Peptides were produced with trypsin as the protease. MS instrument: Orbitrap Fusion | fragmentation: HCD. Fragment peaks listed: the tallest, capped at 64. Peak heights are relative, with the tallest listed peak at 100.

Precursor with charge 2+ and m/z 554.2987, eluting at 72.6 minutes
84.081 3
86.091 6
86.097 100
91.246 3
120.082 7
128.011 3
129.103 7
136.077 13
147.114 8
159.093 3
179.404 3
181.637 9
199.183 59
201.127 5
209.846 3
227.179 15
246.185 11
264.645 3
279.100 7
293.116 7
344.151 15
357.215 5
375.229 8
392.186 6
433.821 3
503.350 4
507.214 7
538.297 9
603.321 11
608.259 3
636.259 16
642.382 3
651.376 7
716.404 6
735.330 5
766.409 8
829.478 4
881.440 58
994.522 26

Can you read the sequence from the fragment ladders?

Precursor: m/z 554.2987; charge: 2+; neutral mass: 1106.583 Da.

From the C-terminus, the y series, with water plus one proton (19.018) as its origin:
y1 147.114: +128.096 = K
y2 246.185: +99.071 = V
y3 375.229: +129.044 = E
y4 538.297: +163.068 = Y
y5 651.376: +113.079 = L/I
y6 766.409: +115.033 = D
y7 881.440: +115.031 = D
y8 994.522: +113.082 = L/I
Between the last y ion and the whole peptide (MH+): 113.07 = L/I

Peptide: ILDDLYEVK | calculated mass: 1106.586 Da. The ladders do not distinguish L from I.

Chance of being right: 0.99
Labelled peaks: 84.081: immonium K-NH3, 86.097: immonium L/I, 129.103: y1-H2O, 136.077: immonium Y, 147.114: y1, 199.183: a2, 227.179: b2, 246.185: y2, 293.116: int YE, 344.151: int LDD, 357.215: y3-H2O, 375.229: y3, 392.186: int DLY, 507.214: int DDLY, 538.297: y4, 651.376: y5, 766.409: y6, 881.440: y7, 994.522: y8